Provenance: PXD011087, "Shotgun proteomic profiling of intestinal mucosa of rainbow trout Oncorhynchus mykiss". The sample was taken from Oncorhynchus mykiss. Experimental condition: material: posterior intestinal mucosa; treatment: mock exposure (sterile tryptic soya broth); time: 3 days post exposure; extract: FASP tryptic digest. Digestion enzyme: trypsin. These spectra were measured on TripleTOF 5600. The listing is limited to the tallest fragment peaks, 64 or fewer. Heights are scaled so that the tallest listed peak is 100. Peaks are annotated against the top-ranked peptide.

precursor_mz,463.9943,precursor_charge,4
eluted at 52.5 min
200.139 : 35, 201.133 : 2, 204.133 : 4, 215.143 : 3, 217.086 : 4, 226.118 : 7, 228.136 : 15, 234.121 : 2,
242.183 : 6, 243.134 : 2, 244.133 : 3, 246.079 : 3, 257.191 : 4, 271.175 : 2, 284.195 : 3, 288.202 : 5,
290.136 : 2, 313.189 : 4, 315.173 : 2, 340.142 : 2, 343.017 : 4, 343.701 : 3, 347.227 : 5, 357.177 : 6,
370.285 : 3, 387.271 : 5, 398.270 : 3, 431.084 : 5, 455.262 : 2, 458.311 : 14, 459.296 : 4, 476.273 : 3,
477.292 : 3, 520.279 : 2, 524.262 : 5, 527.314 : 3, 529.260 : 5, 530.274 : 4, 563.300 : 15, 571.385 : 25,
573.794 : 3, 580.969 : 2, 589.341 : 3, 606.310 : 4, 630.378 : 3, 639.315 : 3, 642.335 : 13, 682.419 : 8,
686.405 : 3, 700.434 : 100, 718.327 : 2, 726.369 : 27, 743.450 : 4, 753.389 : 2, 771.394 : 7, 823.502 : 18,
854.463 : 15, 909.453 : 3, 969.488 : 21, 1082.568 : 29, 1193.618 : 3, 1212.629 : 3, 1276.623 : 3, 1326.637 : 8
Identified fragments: 347.227 y3 +SLK, 476.273 y4 +E, 563.300 y5 +S, 726.369 y6 +Y, 854.463 y7 +K, 969.488 y8 +D, 1082.568 y9 +L, 606.310 y10²⁺ +E, 1326.637 y11 +D, 242.183 b2 +LK, 398.270 b4 +GV, 527.314 b5 +E, 642.335 b6 +D, 771.394 b7 +E, 1193.618 y10-H2O, 753.389 b7-H2O, 520.279 internal-LDKY
Rank 1: LKGVEDELDKYSESLK, probability 0.99
Modifications: none | Elemental formula: C81H133N19O30 | Theoretical neutral mass: 1851.9466 Da | Backbone bonds with an ion: 11 of 15 | Observed mass: 1851.948 Da